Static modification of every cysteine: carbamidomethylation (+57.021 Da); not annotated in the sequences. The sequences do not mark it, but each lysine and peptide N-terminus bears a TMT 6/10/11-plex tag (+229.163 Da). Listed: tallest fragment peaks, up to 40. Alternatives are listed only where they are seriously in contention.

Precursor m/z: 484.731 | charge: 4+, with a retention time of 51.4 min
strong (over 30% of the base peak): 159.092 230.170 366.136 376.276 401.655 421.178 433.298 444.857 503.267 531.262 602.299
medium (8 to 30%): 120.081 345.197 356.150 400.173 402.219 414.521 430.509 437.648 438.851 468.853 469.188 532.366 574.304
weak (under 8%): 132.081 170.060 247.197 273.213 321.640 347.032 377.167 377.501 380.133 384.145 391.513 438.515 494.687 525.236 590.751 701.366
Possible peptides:
- DGEAVWFGCDVGK plus a calcium ion in place of two protons (+37.947 Da), site not determined, probability 0.90
Protein: Bleomycin hydrolase (Blmh, Q8R016)
Position in protein: 318-330
Protein's organism: Mus musculus
Observed mass: 1934.895 Da
Assignments: [(120.081, "Imm-F"), (159.092, "Imm-W"), (230.170, "whole tag"), (345.197, "b1"), (376.276, "y1"), (402.219, "b2"), (433.298, "y2"), (503.267, "a3"), (525.236, "y7(2+)"), (531.262, "b3"), (532.366, "y3"), (574.304, "a4"), (602.299, "b4"), (701.366, "b5")]

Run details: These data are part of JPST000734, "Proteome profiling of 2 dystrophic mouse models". The sample was prepared from Mus musculus. Conditions of this sample: strain: C57BL/6 background; material: tibialis anterior muscle; health: mixed: healthy and Duchenne muscular dystrophy models; multiplexed genotypes: wild type, mdx, mdx52 (3 mice each); fraction: IEF fraction 13. Protein digestion was performed with trypsin. MS instrument: Q Exactive | fragmentation: HCD.